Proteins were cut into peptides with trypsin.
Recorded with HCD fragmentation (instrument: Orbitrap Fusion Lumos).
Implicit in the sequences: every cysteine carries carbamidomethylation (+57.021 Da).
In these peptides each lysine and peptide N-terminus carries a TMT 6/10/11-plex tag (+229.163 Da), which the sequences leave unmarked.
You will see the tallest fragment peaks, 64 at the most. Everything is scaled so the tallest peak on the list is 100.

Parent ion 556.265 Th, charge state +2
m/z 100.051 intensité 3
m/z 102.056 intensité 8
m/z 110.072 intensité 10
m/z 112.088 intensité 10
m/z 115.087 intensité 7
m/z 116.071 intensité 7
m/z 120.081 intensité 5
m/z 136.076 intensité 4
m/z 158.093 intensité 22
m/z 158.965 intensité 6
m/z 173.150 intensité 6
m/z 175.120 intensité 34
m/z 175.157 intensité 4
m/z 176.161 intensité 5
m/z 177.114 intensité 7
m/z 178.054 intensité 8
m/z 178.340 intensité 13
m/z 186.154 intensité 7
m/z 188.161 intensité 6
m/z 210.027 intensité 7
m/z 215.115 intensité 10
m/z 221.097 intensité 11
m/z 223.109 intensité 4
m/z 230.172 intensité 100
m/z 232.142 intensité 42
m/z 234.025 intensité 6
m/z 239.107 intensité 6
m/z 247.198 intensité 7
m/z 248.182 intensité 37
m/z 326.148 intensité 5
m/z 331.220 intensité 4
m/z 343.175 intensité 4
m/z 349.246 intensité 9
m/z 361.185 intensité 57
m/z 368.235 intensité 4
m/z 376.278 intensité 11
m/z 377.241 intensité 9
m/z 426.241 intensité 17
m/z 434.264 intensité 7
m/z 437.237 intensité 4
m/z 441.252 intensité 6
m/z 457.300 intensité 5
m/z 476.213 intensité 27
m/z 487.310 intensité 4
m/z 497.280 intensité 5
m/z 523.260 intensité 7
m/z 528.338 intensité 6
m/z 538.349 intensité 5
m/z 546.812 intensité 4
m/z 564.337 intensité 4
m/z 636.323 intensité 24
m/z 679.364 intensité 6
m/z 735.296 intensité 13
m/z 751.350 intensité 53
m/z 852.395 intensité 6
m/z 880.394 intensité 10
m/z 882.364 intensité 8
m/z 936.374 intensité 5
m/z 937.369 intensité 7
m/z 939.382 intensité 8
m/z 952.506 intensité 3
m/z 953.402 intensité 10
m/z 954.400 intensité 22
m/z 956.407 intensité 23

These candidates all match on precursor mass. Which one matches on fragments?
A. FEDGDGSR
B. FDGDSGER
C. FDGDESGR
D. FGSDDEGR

D (FGSDDEGR). Matched b and y fragment ions: 3 for A, 5 for B, 5 for C and 10 for D.

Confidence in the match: 99%
Peak labels:
  175.120 y(1)
  232.142 y(2)
  361.185 y(3)
  476.213 y(4)
  735.296 y(7)
  377.241 b(1)
  434.264 b(2)
  636.323 b(4)
  751.350 b(5)
  880.394 b(6)
  158.093 y(1)-NH3
  215.115 y(2)-NH3
  343.175 y(3)-H2O
  349.246 a(1)
  852.395 a(6)
  102.056 Imm-E
  112.088 Imm-R-NH3
  120.081 Imm-F
  230.172 intact tag